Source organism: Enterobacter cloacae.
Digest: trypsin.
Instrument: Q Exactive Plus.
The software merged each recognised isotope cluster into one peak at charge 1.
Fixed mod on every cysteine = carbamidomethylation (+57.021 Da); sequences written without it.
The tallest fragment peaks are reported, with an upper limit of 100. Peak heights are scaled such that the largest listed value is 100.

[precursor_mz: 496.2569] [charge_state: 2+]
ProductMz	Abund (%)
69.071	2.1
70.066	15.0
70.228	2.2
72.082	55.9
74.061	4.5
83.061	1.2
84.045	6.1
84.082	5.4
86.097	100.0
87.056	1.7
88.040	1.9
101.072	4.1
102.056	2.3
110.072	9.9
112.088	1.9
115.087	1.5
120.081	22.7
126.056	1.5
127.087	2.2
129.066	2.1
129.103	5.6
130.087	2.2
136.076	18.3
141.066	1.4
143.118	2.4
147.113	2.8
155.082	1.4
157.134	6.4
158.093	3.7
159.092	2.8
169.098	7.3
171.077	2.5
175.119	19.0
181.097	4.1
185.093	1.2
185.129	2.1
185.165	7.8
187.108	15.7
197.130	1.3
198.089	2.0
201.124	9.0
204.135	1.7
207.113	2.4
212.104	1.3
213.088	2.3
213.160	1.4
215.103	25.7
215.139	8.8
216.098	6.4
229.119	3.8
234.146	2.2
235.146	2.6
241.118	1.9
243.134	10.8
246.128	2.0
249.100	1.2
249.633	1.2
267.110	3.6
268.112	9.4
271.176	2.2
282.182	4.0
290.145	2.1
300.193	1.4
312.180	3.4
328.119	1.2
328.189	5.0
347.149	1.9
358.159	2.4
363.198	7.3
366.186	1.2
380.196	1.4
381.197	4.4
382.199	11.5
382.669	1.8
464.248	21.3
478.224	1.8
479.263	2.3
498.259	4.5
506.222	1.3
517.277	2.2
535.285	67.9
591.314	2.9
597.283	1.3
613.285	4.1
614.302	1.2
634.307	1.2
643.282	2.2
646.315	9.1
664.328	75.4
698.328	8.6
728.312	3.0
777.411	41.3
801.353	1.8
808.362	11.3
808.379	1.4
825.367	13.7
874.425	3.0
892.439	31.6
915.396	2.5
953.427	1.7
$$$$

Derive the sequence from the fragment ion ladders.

The precursor has m/z 496.2569 and charge 2+, which gives a neutral mass of 990.499 Da.

y ions, from the C-terminus, starting at water plus a proton (19.018):
y1 175.119: +156.101 = R
y3 363.198: +188.079 = a gap consistent with G + M, or S + T
y4 464.248: +101.050 = T
y5 535.285: +71.037 = A
y6 664.328: +129.043 = E
y7 777.411: +113.083 = L/I
y8 892.439: +115.028 = D
Beyond the last y ion, up to the whole peptide (MH+): 99.07 = V

The b-ion series, read from the N-terminus, with a start of 1.007 (one proton):
b2 215.103: +214.096 = a gap consistent with D + V
b3 328.189: +113.086 = L/I

Combined: VDLEAT<gap 188.079>R. These steps give only the mass of each gap. L is written for L/I.

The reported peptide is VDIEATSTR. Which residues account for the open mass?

The gap of 188.079 is ST, calculated 188.080.
Total: 990.498 Da calculated, 990.499 Da from the precursor.

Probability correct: 99%
What each peak is:
- y1, 175.119
- y3, 363.198
- y4, 464.248
- y5, 535.285
- y6, 664.328
- y7, 777.411
- y8, 892.439
- b2, 215.103
- b3, 328.189
- y1-NH3, 158.093
- y5-H2O, 517.277
- y6-H2O, 646.315
- y8-H2O, 874.425
- a2, 187.108
- a3, 300.193
- int(DI-CO), 201.124
- int(IE-CO), 215.139
- int(DI), 229.119
- int(IE), 243.134
- int(DIE), 358.159
- Imm-V, 72.082
- Imm-T, 74.061
- Imm-E-H2O, 84.045
- Imm-L/I, 86.097
- Imm-D, 88.040
- Imm-E, 102.056
- Imm-R-NH3, 112.088